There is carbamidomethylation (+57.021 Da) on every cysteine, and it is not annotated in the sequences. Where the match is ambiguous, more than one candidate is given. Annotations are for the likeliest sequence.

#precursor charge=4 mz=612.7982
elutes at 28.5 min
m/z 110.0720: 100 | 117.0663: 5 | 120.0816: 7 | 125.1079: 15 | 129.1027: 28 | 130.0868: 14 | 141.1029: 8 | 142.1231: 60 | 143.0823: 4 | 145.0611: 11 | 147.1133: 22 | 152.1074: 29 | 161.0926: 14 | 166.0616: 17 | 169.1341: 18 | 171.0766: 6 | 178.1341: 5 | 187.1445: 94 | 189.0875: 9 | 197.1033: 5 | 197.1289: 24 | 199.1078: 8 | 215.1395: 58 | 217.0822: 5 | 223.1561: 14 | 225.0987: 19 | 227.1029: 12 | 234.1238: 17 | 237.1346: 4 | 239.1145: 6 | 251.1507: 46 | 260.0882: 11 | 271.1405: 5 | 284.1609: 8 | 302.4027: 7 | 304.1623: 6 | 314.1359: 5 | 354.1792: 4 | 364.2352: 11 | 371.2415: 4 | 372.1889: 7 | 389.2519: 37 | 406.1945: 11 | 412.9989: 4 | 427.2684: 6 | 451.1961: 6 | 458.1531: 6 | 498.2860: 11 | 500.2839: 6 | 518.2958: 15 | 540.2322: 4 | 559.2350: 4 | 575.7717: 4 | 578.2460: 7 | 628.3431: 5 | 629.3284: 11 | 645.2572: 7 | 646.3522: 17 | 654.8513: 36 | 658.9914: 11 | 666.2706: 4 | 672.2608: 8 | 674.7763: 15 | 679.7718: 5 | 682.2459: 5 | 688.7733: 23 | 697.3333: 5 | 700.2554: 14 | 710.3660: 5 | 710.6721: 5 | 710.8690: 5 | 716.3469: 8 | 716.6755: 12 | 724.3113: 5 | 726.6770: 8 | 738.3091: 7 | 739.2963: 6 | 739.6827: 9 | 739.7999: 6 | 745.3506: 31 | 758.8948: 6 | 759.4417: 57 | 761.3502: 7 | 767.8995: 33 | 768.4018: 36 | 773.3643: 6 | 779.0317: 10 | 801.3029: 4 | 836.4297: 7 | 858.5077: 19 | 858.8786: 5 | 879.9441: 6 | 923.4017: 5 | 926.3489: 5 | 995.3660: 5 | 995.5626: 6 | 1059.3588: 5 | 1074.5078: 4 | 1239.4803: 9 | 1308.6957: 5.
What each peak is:
* 147.1133 = y1 +K
* 389.2519 = y2 +K(+114.04)
* 518.2958 = y3 +E
* 646.3522 = y4 +Q
* 759.4417 = y5 +L
* 858.5077 = y6 +V
* 995.5626 = y7 +H
* 498.2860 = y7++
* 1308.6957 = y10 +PTD
* 654.8513 = y10++
* 767.8995 = y12++ +PE
* 836.4297 = y13++ +H
* 879.9441 = y14++ +S
* 658.9914 = y16+++ +SE
* 697.3333 = y17+++ +D
* 716.3469 = y18+++ +G
* 745.3506 = y19+++ +S
* 779.0317 = y20+++ +T
* 215.1395 = b2 +LT
* 129.1027 = y1-H2O
* 130.0868 = y1-NH3
* 371.2415 = y2-H2O
* 500.2839 = y3-H2O
* 628.3431 = y4-H2O
* 629.3284 = y4-NH3
* 710.3660 = y11-H2O++
* 758.8948 = y12-H2O++
* 197.1289 = b2-H2O
* 284.1609 = b3-H2O
* 187.1445 = a2
* 117.0663 = int(SG-CO)
* 145.0611 = int(SG)
* 161.0926 = int(TS-CO)
* 171.0766 = int(TS-H2O)
* 189.0875 = int(TS)
* 197.1033 = int(SH-CO)
* 199.1078 = int(PT)
* 217.0822 = int(SE)
* 225.0987 = int(SH)
* 227.1029 = int(PE)
* 237.1346 = int(HV)
* 260.0882 = int(SGD)
* 314.1359 = int(PTD)
* 354.1792 = int(EK(+114.04)-H2O)
* 372.1889 = int(EK(+114.04))
* 451.1961 = int(ESHP)
* 540.2322 = int(PEPTD)
* 110.0720 = imm(H)
* 710.8690 = y11-H2O++ isotope
* 716.6755 = y18+++ isotope
* 768.4018 = y12++ isotope
Peptide candidates:
1) LTSGDSESHPEPTDHVLQEK(+114.04)K (99%)
Monoisotopic mass: 2447.1565 Da
Error: +3.0 ppm
Matched intensity: 64%
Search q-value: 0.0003
From protein: Telomerase protein component 1 (TEP1, Q99973)
Location: 225-245
Measured neutral mass: 2447.164 Da
Order taken from the database: S6-E7, P10-E11, P12-D14

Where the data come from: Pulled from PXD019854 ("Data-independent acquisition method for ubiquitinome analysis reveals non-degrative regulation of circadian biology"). Material from Homo sapiens was analysed. Sample conditions: strain: U2OS; material: cells; treatment: MG132 (proteasome inhibitor); dose: 10 µM; time: 4 h; medium: DMEM with 10% fetal bovine serum; extract: diGly (K-ε-GG) antibody enrichment; fraction: pool P2. The proteins had been digested by trypsin. Instrument: Q Exactive, HCD.